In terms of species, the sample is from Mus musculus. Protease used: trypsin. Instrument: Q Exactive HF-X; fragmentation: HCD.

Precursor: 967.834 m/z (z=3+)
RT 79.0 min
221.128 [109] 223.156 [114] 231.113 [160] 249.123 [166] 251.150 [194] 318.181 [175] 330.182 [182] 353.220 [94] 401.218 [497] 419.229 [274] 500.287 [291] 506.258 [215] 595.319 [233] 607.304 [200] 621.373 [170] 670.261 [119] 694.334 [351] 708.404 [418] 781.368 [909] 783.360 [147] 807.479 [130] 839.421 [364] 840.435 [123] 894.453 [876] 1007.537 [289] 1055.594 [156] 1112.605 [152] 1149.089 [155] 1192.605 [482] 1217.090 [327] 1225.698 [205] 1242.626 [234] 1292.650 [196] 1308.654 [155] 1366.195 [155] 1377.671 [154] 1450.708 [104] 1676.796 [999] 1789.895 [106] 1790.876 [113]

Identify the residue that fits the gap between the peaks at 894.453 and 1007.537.
The gap is 113.084, which matches leucine or isoleucine (L/I), residue mass 113.084.

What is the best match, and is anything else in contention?
AVFTVSGSLLHIPEGEEQILSSTGSSQK (99%)

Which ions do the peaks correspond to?
221.128 -> internal-FT-CO, 223.156 -> internal-LH-CO, 231.113 -> internal-FT-H2O, 249.123 -> internal-FT, 251.150 -> internal-LH, 318.181 -> b3, 401.218 -> b4-H2O, 419.229 -> b4, 500.287 -> b5-H2O, 506.258 -> y5, 607.304 -> y6, 694.334 -> y7, 781.368 -> y8, 894.453 -> y9, 1007.537 -> y10, 1112.605 -> b11, 1149.089 -> y22 2+, 1192.605 -> y23 2+, 1225.698 -> b12, 1292.650 -> y25 2+, 1366.195 -> y26 2+, 1450.708 -> y14, 1676.796 -> y16, 1789.895 -> y17